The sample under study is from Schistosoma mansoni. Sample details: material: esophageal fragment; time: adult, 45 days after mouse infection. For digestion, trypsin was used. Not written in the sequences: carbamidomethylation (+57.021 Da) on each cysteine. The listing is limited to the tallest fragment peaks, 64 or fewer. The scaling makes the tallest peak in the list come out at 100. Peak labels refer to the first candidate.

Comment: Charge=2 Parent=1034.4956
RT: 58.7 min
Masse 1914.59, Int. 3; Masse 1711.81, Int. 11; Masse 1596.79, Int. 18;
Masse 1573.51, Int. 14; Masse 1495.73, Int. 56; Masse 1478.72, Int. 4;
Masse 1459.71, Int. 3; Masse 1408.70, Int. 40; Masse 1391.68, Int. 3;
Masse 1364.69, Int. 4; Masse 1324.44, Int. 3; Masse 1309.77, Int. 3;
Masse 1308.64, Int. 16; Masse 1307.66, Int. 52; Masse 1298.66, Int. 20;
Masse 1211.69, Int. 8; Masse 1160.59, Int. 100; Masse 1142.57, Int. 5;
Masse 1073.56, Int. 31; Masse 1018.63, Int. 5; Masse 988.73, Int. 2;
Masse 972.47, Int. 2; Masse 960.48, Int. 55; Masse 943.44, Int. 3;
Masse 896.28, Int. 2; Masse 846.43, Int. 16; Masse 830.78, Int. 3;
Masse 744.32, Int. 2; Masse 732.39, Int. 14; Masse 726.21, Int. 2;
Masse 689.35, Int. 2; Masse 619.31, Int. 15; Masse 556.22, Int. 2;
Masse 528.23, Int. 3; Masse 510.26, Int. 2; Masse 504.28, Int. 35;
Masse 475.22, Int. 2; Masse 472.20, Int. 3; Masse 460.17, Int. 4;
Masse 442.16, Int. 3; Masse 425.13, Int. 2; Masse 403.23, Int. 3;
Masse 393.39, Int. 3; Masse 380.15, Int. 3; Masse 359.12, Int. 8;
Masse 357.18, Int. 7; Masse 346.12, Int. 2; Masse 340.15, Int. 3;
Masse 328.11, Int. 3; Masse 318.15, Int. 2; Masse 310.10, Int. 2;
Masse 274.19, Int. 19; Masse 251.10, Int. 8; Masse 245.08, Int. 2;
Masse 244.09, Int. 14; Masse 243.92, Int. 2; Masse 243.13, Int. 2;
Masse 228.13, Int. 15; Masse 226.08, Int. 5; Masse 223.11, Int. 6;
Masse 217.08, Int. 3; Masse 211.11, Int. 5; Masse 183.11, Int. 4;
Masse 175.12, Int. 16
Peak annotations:
175.12  y1 +R
274.19  y2 +V
403.23  y3 +E
504.28  y4 +T
619.31  y5 +D
732.39  y6 +L
846.43  y7 +N
960.48  y8 +N
1073.56  y9 +L
1160.59  y10 +S
1307.66  y11 +F
1408.70  y12 +T
1495.73  y13 +S
1596.79  y14 +T
1711.81  y15 +D
228.13  b2 +LN
357.18  b3 +E
472.20  b4 +D
943.44  y8-NH3
1142.57  y10-H2O
1391.68  y12-NH3
1478.72  y13-NH3
211.11  b2-NH3
340.15  b3-NH3
556.22  b5-NH3
217.08  int(DT)
226.08  int(NE-H2O)
244.09  int(NE)
245.08  int(ED)
328.11  int(EDT-H2O)
346.12  int(EDT)
359.12  int(NED)
460.17  int(NEDT)
What it could be:
1. LNEDTSTFSLNNLDTEVR: confident
Intensity explained: 81%
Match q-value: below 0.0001
Source protein: Clathrin light chain (G4VKR5)
Residues: 27-44
Species: Schistosoma mansoni
Precursor neutral mass: 2066.977 Da
Residues the ladder does not order: L1-N2